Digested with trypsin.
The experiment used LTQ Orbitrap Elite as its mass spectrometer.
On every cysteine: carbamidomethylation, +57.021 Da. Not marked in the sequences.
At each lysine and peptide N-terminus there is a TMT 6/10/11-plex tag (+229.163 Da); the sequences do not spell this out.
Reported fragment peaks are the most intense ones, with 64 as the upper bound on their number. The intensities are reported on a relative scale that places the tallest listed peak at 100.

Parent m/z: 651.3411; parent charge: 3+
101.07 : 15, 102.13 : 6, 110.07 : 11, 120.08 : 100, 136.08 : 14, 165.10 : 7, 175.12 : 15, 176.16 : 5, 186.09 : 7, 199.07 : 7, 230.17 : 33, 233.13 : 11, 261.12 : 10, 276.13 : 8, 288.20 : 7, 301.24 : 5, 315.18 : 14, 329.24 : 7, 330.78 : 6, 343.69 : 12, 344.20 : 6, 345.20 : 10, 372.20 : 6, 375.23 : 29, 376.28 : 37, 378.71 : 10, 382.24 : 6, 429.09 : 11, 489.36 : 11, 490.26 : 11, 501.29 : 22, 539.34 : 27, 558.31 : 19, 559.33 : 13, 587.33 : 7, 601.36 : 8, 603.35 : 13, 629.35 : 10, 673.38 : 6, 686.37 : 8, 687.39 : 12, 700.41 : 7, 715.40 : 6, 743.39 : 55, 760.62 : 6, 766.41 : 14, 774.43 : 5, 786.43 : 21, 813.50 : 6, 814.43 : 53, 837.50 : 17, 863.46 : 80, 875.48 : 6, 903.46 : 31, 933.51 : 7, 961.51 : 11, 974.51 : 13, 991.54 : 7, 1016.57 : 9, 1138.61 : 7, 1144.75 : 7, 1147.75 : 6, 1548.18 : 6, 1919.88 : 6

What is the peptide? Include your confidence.
VGDGAGGAFQPYLDSLR (confident)

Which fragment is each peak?
101.07 is immonium Q, 120.08 is immonium F, 136.08 is immonium Y, 175.12 is y1, 186.09 is internal GAG, 230.17 is cleaved tag, 233.13 is internal PY-CO, 261.12 is internal PY, 276.13 is internal FQ, 288.20 is y2, 301.24 is a1, 329.24 is b1, 375.23 is y3, 490.26 is y4, 501.29 is b3, 558.31 is b4, 603.35 is y5, 629.35 is b5, 686.37 is b6, 743.39 is b7, 766.41 is y6, 786.43 is a8, 814.43 is b8, 863.46 is y7

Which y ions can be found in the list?
y1, y2, y3, y4, y5, y6 and y7.